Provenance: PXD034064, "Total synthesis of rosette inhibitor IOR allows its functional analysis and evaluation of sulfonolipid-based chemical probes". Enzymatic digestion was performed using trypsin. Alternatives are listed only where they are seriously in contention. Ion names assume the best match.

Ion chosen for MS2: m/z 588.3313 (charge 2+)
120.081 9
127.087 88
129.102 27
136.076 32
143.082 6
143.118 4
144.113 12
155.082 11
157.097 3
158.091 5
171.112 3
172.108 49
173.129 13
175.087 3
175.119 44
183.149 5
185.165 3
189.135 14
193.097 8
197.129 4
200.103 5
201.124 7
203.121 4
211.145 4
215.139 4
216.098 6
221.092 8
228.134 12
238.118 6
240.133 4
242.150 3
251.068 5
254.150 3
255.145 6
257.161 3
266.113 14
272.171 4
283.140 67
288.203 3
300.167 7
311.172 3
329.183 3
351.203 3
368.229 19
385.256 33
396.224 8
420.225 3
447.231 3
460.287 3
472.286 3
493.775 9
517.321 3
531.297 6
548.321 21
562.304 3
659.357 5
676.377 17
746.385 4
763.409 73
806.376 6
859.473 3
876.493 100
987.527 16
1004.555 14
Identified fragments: 136.076 is Imm-Y; 144.113 is a1; 158.091 is y1-NH3; 172.108 is b1; 173.129 is internal-LS-CO; 175.119 is y1; 183.149 is internal-PI-CO; 201.124 is internal-LS; 211.145 is internal-PI; 216.098 is internal-SQ; 242.150 is internal-QL; 272.171 is a2; 283.140 is b2-NH3; 288.203 is y2; 300.167 is b2; 311.172 is internal-QLS-H2O; 329.183 is internal-QLS; 368.229 is y3-NH3; 385.256 is y3; 396.224 is b3-NH3; 493.775 is y8-H2O 2+; 531.297 is y4-NH3; 548.321 is y4; 659.357 is y5-NH3; 676.377 is y5; 746.385 is y6-NH3; 763.409 is y6; 859.473 is y7-NH3; 876.493 is y7; 987.527 is y8-NH3; 1004.555 is y8
Peptide candidates:
- (carb)-KQLSQYPIR [high]
Modifications: carbamylation on the N-terminus; Calculated mass: 1174.6459 Da; Precursor error: +1.9 ppm; Bond coverage: 8 of 8; Residues whose order the peaks leave open: none